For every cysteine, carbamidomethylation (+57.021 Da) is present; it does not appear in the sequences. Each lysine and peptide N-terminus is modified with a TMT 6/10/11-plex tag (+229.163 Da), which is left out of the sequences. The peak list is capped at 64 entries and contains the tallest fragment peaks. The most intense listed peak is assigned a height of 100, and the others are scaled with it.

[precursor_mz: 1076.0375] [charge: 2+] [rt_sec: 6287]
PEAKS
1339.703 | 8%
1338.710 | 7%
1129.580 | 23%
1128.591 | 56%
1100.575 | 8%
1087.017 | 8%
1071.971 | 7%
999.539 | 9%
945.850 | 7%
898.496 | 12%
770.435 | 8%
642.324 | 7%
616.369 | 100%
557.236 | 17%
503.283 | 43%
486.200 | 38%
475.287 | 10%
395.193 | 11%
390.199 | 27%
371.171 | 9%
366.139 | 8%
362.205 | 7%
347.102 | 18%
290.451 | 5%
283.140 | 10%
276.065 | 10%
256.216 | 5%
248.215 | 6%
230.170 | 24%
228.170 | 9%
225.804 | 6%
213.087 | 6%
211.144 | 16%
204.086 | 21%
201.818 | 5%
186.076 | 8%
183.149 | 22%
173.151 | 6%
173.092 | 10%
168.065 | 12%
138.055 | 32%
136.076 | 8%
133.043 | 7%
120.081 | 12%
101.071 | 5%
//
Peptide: CLLPGQTEPLCDALATY
Confidence: high
Modifications: only the fixed ones
Calculated monoisotopic mass: 2150.0591 Da
Bonds covered: 8 of 16
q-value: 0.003
From protein: Fc gamma binding protein (FCGBP, A0A3Q2I7S8)
Position in protein: 799-815
Species: Equus caballus
Measured neutral mass: 2150.060 Da
Residues whose order the peaks leave open: P4-G5, P9-L10, C11-Y17
Identified fragments:
* 101.071 = immonium Q
* 133.043 = immonium C(cam)
* 136.076 = immonium Y
* 173.092 = internal AT
* 183.149 = internal LP-CO
* 211.144 = internal LP
* 230.170 = intact tag
* 276.065 = internal CD
* 283.140 = internal PGQ
* 347.102 = internal CDA
* 362.205 = a1
* 371.171 = internal PLC
* 390.199 = b1
* 475.287 = a2
* 486.200 = internal PLCD
* 503.283 = b2
* 557.236 = internal PLCDA
* 616.369 = b3
* 770.435 = b5
* 898.496 = b6
* 999.539 = b7
* 1128.591 = b8
* 1338.710 = b10
* 1339.703 = b10 iso1

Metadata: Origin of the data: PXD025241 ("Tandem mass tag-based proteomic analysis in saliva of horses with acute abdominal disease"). The sample comes from Equus caballus. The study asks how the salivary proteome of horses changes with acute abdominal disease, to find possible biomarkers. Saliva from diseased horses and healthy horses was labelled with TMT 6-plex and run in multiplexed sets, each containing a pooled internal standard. The sample: material: saliva; mixed conditions: acute abdominal disease and healthy horses with pooled internal standard. The proteins had been digested by trypsin. Which instrument? Q Exactive Plus.